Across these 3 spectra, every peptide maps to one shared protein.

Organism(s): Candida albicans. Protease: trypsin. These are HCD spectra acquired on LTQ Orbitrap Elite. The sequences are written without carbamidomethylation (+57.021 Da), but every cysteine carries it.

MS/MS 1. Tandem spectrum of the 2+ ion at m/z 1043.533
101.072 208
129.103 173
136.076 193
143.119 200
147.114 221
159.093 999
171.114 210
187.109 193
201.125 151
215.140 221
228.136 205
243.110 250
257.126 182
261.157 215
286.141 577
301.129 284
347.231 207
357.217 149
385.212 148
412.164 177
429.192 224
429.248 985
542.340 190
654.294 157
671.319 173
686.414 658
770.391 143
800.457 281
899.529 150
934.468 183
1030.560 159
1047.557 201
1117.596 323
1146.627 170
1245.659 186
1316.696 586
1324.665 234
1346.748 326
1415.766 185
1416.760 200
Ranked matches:
1. EIWNQVAQSMVNPELTVK (highly likely, 90%)
Annotation: 147.114 [y1], 347.231 [y3], 686.414 [y6], 800.457 [y7], 899.529 [y8], 1030.560 [y9], 1117.596 [y10], 1245.659 [y11], 1316.696 [y12], 1415.766 [y13], 671.319 [b5], 770.391 [b6], 129.103 [y1-H2O], 654.294 [b5-NH3], 215.140 [a2], 143.119 [int(VA-CO)], 171.114 [int(VA)], 201.125 [int(TV)], 228.136 [int(QV)], 243.110 [int(NQ)], 301.129 [int(WN)], 429.192 [int(WNQ)], 101.072 [immonium Q], 159.093 [immonium W], 1416.760 [y13 isotope]

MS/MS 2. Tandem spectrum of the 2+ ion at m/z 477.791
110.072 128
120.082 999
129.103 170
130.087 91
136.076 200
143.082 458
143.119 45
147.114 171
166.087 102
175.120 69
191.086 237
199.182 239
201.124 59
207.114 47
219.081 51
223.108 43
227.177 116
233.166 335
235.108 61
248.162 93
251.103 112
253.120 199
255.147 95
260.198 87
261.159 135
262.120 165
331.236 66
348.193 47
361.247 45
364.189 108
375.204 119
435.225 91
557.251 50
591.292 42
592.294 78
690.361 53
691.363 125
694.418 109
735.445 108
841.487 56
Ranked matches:
1. IFSYLAIK (almost certain, 99%)
Annotation: 147.114 [y1], 260.198 [y2], 331.236 [y3], 694.418 [y6], 841.487 [y7], 261.159 [b2], 348.193 [b3], 129.103 [y1-H2O], 130.087 [y1-NH3], 233.166 [a2], 207.114 [int(FS-CO)], 223.108 [int(SY-CO)], 235.108 [int(FS)], 251.103 [int(SY)], 364.189 [int(SYL)], 435.225 [int(SYLA)], 120.082 [immonium F], 136.076 [immonium Y]

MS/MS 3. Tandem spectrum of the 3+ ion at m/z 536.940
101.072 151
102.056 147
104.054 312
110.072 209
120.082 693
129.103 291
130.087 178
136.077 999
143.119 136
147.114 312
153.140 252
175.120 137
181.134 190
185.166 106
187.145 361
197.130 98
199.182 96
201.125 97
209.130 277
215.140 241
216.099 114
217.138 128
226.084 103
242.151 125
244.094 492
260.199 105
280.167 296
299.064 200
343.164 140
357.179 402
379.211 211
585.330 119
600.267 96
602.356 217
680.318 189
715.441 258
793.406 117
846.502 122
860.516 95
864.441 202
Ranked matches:
1. NEIQDYMIQDVLK (almost certain, 99%)
Annotation: 147.114 [y1], 260.199 [y2], 602.356 [y5], 715.441 [y6], 244.094 [b2], 357.179 [b3], 600.267 [b5], 129.103 [y1-H2O], 130.087 [y1-NH3], 585.330 [y5-NH3], 226.084 [b2-H2O], 216.099 [a2], 242.151 [int(IQ)], 343.164 [int(QDV)], 101.072 [immonium Q], 102.056 [immonium E], 104.054 [immonium M], 136.077 [immonium Y]

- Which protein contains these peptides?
  Uncharacterized protein (CAALFM_C405310WA, A0A1D8PMA4).

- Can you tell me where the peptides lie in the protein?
  NEIQDYMIQDVLK (122-134), IFSYLAIK (335-342), EIWNQVAQSMVNPELTVK (346-363).

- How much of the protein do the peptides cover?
  covered=39; length=487 residues; coverage=8%